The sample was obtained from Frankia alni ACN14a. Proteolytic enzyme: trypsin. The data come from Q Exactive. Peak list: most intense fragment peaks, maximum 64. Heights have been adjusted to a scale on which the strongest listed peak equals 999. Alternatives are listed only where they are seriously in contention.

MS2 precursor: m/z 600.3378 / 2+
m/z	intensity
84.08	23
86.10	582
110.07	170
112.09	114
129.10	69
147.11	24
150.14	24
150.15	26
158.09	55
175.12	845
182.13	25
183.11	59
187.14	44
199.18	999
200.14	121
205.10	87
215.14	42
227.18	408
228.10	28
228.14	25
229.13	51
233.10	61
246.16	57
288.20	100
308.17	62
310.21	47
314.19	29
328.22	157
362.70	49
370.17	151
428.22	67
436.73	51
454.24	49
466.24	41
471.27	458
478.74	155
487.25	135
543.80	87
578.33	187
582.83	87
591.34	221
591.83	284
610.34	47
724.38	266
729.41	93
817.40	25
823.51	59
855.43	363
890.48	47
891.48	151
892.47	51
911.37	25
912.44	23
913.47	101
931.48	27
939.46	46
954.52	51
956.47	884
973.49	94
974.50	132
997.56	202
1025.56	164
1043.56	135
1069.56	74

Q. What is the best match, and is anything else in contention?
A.
- LITMNRPQAR - almost certain, 99%

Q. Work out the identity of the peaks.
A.
ion	m/z
y(1)	175.12
y(2)	246.16
y(4)	471.27
y(5)++	314.19
y(7)++	436.73
y(8)	973.49
y(8)++	487.25
y(9)++	543.80
b(2)	227.18
b(3)	328.22
b(6)	729.41
b(8)	954.52
b(9)	1025.56
y(1)-NH3	158.09
y(2)-NH3	229.13
y(4)-NH3	454.24
y(5)-NH3	610.34
y(6)-NH3	724.38
y(6)-NH3++	362.70
y(7)-NH3	855.43
y(7)-NH3++	428.22
y(8)-NH3	956.47
y(8)-NH3++	478.74
y(9)-NH3	1069.56
b(3)-H2O	310.21
a(2)	199.18
a(9)	997.56
parent-H2O++	591.34
parent-NH3++	591.83
IT-CO internal	187.14
TM-CO internal	205.10
IT internal	215.14
TM internal	233.10
imm. L/I	86.10
imm. R-NH3	112.09